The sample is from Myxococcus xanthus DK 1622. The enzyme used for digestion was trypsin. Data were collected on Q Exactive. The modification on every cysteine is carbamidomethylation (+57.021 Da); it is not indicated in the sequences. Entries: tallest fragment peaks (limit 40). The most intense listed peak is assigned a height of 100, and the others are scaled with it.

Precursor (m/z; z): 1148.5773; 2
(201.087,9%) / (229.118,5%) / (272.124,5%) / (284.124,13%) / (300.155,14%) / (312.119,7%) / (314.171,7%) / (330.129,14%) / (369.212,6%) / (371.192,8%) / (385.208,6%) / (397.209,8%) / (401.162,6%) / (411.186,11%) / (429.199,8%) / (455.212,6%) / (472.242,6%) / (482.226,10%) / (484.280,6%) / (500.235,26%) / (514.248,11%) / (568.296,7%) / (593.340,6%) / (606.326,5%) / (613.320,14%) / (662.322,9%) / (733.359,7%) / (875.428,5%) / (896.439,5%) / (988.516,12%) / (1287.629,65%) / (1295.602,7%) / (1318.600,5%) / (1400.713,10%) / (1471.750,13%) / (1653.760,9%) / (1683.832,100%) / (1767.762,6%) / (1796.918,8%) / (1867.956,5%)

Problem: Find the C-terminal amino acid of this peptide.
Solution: The residue is arginine (R).

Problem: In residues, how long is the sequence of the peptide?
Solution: Peptide length = 24 residues.

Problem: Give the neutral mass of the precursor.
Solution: 2295.140 Da, from (m/z − 1.00728) × 2.

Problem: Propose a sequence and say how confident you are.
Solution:
1) EAEVALPDALPSDLAAAGGANSTR (firm, 99%)

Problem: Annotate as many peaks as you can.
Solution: {"y7": 662.322, "y8": 733.359, "y10": 875.428, "y11": 988.516, "y14": 1287.629, "y15": 1400.713, "y16": 1471.750, "y18": 1683.832, "y19": 1796.918, "y20": 1867.956, "b2": 201.087, "b3": 330.129, "b4": 429.199, "b5": 500.235, "b6": 613.320, "b9": 896.439, "b3-H2O": 312.119, "b4-H2O": 411.186, "b5-H2O": 482.226, "a5": 472.242, "internal EV": 229.118, "internal PDA": 284.124, "internal AEV": 300.155, "internal ALPS": 369.212, "internal AEVA": 371.192, "internal ALPD": 397.209}

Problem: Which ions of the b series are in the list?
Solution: b2, b3, b4, b5, b6 and b9.

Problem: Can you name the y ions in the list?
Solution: y7, y8, y10, y11, y14, y15, y16, y18, y19 and y20.

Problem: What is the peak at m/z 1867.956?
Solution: Peak at m/z 1867.956, assigned y20: the last 20 residues (ALPDALPSDLAAAGGANSTR), charge 1+.